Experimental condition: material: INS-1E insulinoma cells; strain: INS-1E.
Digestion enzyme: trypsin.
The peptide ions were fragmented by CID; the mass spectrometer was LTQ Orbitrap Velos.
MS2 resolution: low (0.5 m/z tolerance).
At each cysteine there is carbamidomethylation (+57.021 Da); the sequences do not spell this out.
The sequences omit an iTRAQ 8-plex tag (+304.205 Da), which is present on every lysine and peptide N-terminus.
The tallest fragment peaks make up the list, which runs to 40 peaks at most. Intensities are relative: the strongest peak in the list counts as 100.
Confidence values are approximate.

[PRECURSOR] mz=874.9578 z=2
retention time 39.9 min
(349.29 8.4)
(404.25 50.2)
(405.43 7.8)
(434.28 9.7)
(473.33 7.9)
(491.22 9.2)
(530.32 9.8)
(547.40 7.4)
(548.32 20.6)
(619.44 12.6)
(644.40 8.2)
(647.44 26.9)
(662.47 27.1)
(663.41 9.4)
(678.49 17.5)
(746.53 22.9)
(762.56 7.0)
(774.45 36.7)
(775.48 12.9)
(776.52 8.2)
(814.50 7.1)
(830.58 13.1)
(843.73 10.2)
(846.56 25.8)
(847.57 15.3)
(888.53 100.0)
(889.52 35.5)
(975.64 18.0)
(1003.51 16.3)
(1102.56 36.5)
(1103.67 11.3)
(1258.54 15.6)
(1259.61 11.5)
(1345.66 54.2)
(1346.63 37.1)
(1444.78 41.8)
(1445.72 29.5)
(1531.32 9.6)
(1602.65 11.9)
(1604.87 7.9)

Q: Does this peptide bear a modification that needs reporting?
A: None to report.

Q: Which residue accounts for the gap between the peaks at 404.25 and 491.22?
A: A difference of 86.97 is observed; it matches serine (S), residue mass 87.03.

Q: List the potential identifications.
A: VSGVVDNPAQESSR [near certain]

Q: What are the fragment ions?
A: 349.29 is y3 | 404.25 is b1 | 405.43 is b1 isotope | 473.33 is b2-H2O | 491.22 is b2 | 530.32 is b3-H2O | 548.32 is b3 | 619.44 is a4 | 647.44 is b4 | 746.53 is b5 | 774.45 is y7 | 775.48 is y7 isotope | 888.53 is y8 | 889.52 is y8 isotope | 975.64 is b7 | 1003.51 is y9 | 1102.56 is y10 | 1103.67 is y10 isotope | 1258.54 is y12 | 1259.61 is y12 isotope | 1345.66 is y13 | 1346.63 is y13 isotope

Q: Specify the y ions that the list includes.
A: y3, y7, y8, y9, y10, y12 and y13.